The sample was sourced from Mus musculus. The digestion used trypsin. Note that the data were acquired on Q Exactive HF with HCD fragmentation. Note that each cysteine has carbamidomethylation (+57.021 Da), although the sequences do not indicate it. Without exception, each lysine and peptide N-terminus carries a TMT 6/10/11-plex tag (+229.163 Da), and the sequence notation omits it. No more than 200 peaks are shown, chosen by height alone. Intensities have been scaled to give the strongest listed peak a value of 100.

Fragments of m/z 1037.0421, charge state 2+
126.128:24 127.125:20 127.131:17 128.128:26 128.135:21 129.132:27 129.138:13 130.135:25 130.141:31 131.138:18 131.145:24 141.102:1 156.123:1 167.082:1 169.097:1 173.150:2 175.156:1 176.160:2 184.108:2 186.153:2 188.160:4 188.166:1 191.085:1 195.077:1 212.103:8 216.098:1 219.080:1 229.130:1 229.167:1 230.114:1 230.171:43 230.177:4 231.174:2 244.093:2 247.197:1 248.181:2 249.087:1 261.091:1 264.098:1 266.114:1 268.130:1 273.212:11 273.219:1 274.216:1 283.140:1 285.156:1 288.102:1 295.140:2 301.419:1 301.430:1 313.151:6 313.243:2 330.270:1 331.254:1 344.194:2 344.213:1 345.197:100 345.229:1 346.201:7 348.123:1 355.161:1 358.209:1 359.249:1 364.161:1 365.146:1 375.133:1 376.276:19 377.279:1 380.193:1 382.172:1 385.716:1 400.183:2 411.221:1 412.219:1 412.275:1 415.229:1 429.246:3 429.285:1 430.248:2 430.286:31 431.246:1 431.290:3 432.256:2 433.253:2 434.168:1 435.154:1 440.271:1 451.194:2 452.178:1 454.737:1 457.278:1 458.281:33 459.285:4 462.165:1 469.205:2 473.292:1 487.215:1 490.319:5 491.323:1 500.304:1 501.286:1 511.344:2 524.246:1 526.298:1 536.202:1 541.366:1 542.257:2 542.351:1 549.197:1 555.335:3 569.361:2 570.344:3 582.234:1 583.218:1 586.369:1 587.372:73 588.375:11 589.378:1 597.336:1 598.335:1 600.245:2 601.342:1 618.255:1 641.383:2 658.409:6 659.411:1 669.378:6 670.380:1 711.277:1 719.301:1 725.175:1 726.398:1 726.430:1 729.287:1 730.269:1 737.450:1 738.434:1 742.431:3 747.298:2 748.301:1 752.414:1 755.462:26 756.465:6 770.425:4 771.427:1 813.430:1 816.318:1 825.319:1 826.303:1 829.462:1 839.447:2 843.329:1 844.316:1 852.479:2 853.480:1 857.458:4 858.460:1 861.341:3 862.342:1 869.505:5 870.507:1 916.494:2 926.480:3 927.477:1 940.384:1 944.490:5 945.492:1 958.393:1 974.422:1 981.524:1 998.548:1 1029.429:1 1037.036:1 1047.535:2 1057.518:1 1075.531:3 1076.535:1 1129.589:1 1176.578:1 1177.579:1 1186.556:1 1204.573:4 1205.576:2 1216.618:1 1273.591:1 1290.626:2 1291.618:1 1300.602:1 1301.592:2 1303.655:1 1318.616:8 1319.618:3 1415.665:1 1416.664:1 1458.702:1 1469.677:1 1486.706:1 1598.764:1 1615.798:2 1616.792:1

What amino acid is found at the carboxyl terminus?
Lysine, i.e. K.

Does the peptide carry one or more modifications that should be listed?
No.

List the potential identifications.
DIPNTSSMENPAPNK (99%)

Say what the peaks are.
126.128 = tag reporter, 127.125 = tag reporter, 127.131 = tag reporter, 128.128 = tag reporter, 128.135 = tag reporter, 129.132 = tag reporter, 129.138 = tag reporter, 130.135 = tag reporter, 130.141 = tag reporter, 131.138 = tag reporter, 131.145 = tag reporter, 141.102 = internal PA-CO, 169.097 = internal PA, 184.108 = internal PN-CO, 191.085 = internal SM-CO, 212.103 = internal PN, 216.098 = internal NT, 219.080 = internal SM, 230.171 = cleaved tag, 231.174 = cleaved tag isotope, 244.093 = internal EN, 261.091 = internal ME, 283.140 = internal NPA, 295.140 = internal PNT-H2O, 313.151 = internal PNT, 345.197 = b1, 346.201 = b1 isotope, 348.123 = internal SME, 359.249 = y1-NH3, 375.133 = internal MEN, 376.276 = y1, 377.279 = y1 isotope, 380.193 = internal NPAP, 400.183 = internal PNTS, 430.286 = a2, 431.290 = a2 isotope, 435.154 = internal SSME, 440.271 = b2-H2O, 458.281 = b2, 459.285 = b2 isotope, 462.165 = internal SMEN, 473.292 = y2-NH3, 487.215 = internal PNTSS, 490.319 = y2, 491.323 = y2 isotope, 555.335 = b3, 569.361 = y3-H2O, 570.344 = y3-NH3, 587.372 = y3, 588.375 = y3 isotope, 589.378 = y3 2nd isotope, 618.255 = internal PNTSSM, 641.383 = y4-NH3, 658.409 = y4, 659.411 = y4 isotope, 669.378 = b4, 670.380 = b4 isotope, 738.434 = y5-NH3, 742.431 = a5, 752.414 = b5-H2O, 755.462 = y5, 756.465 = y5 isotope, 770.425 = b5, 771.427 = b5 isotope, 829.462 = a6, 839.447 = b6-H2O, 852.479 = y6-NH3, 853.480 = y6-NH3 isotope, 857.458 = b6, 858.460 = b6 isotope, 869.505 = y6, 870.507 = y6 isotope, 916.494 = a7, 926.480 = b7-H2O, 927.477 = b7-H2O isotope, 944.490 = b7, 945.492 = b7 isotope, 981.524 = y7-NH3, 998.548 = y7, 1037.036 = p(2+), 1047.535 = a8, 1057.518 = b8-H2O, 1075.531 = b8, 1076.535 = b8 isotope, 1129.589 = y8, 1176.578 = a9, 1177.579 = a9 isotope, 1186.556 = b9-H2O, 1204.573 = b9, 1205.576 = b9 isotope, 1216.618 = y9, 1290.626 = a10, 1291.618 = a10 isotope, 1300.602 = b10-H2O, 1301.592 = b10-NH3, 1303.655 = y10, 1318.616 = b10, 1319.618 = b10 isotope, 1415.665 = b11, 1416.664 = b11 isotope, 1458.702 = a12, 1469.677 = b12-NH3, 1486.706 = b12, 1598.764 = y13-NH3, 1615.798 = y13, 1616.792 = y13 isotope

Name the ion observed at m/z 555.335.
The m/z 555.335 peak is b3, meaning the first 3 residues (DIP), charge 1+.